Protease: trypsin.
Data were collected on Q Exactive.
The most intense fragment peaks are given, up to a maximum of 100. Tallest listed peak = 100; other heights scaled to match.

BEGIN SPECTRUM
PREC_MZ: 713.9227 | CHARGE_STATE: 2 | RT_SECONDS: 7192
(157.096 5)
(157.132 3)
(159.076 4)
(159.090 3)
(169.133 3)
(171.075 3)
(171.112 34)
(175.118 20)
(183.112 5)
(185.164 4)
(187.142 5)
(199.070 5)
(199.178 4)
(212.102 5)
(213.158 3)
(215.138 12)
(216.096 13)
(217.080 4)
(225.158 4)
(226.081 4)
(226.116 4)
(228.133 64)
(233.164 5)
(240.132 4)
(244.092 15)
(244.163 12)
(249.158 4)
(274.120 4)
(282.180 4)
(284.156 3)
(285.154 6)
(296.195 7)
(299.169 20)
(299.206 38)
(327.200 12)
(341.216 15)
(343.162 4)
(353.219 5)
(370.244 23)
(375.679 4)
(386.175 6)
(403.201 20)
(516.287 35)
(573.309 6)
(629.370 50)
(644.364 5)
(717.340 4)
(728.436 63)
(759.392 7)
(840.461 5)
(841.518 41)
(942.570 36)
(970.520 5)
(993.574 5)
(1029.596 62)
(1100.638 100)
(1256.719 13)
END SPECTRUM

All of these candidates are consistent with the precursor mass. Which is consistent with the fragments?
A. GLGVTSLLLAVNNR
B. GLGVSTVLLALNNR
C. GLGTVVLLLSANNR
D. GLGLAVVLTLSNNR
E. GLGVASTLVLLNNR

E, namely GLGVASTLVLLNNR. Matches (b and y ions) = 8 for A, 8 for B, 5 for C, 6 for D and 13 for E.

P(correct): 99%
Fragment ions:
  175.118 y1
  403.201 y3
  516.287 y4
  629.370 y5
  728.436 y6
  841.518 y7
  942.570 y8
  1029.596 y9
  1100.638 y10
  1256.719 y12
  171.112 b2
  228.133 b3
  327.200 b4
  386.175 y3-17
  299.206 a4
  157.096 internal GV
  159.076 internal AS
  185.164 internal LV-28
  187.142 internal TL-28
  213.158 internal LV
  215.138 internal TL
  341.216 internal LLN